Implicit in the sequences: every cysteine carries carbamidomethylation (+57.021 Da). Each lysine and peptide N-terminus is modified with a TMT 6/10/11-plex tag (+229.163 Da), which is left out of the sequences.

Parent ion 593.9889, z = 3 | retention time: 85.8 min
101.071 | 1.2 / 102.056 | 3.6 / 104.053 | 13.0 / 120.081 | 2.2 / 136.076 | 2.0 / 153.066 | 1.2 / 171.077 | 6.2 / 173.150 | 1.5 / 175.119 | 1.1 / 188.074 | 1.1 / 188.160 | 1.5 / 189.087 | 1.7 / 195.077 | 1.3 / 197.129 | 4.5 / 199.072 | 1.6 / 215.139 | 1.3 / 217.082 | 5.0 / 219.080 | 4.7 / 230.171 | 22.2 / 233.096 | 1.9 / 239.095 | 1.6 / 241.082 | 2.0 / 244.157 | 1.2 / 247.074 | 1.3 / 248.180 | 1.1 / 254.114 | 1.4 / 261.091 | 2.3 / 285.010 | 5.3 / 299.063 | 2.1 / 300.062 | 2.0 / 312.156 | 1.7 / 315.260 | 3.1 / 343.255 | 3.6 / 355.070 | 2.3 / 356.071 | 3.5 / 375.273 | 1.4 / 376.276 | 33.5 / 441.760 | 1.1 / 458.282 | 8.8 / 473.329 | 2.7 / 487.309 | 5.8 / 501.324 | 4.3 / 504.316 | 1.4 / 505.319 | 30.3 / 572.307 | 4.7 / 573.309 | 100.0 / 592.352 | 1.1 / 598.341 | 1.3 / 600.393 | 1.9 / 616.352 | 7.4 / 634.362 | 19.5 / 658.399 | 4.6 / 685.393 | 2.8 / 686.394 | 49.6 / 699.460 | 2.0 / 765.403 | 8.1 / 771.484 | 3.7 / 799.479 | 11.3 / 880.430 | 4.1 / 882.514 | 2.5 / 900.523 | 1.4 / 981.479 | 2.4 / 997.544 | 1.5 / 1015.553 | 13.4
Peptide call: LDDILTDMEEK
Confidence: very strong, 99%
Not ruled out: nothing close
Calculated mass: 1778.9378 Da; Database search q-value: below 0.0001; Protein's organism: Mus musculus; Neutral mass: 1778.945 Da; Order taken from the database: none
Fragment assignments: E immonium at 102.056 | M immonium at 104.053 | int TD-CO at 189.087 | int LT-H2O at 197.129 | int TD-H2O at 199.072 | int LT at 215.139 | int TD at 217.082 | int DM-CO at 219.080 | intact tag at 230.171 | int ME-CO at 233.096 | y2-H2O++ at 244.157 | int DM at 247.074 | int ME at 261.091 | a1 at 315.260 | b1 at 343.255 | y1 at 376.276 | b2 at 458.282 | y2-H2O at 487.309 | y2 at 505.319 | b3 at 573.309 | y3-H2O at 616.352 | y3 at 634.362 | a4 at 658.399 | b4 at 686.394 | y4 at 765.403 | a5 at 771.484 | b5 at 799.479 | y5 at 880.430 | b6-H2O at 882.514 | b6 at 900.523 | y6 at 981.479 | b7-H2O at 997.544 | b7 at 1015.553

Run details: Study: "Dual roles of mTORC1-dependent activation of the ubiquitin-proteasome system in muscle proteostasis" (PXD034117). Sample origin: Mus musculus. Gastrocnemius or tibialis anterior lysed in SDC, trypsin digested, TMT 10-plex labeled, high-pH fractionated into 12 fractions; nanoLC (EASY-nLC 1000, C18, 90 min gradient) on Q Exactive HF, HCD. Sample conditions: material: skeletal muscle. Digested with trypsin. Tandem mass spectra were obtained on Q Exactive HF.